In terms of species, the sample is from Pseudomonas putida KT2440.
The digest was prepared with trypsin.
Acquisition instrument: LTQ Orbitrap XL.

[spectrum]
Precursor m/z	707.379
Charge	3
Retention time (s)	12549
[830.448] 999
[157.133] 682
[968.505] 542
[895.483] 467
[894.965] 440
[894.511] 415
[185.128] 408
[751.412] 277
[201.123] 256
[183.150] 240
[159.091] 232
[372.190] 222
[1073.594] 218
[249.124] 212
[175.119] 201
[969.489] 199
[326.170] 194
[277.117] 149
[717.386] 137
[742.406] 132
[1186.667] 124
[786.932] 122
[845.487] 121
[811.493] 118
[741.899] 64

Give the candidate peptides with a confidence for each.
ALFESASDLLDLKETLAQR
Assignment confidence: 99%

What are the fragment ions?
830.448 y15²⁺, 157.133 a2, 968.505 y17²⁺, 894.965 y16²⁺, 185.128 b2, 751.412 y13²⁺, 1073.594 y9, 249.124 internal FE-CO, 175.119 y1, 277.117 internal FE, 717.386 y6, 742.406 y13-H2O²⁺, 1186.667 y10, 786.932 y14²⁺, 845.487 y7

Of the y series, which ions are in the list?
y1, y6, y7, y9, y10, y13, y14, y15, y16 and y17.

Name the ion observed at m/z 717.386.
The ion at m/z 717.386 is y6, corresponding to the last 6 residues (ETLAQR), charge 1+.

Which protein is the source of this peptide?
Chemotaxis protein CheA (PP_4988, Q88D40), residues 1132 to 1150.

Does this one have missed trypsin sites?
It contains 1, located after K13.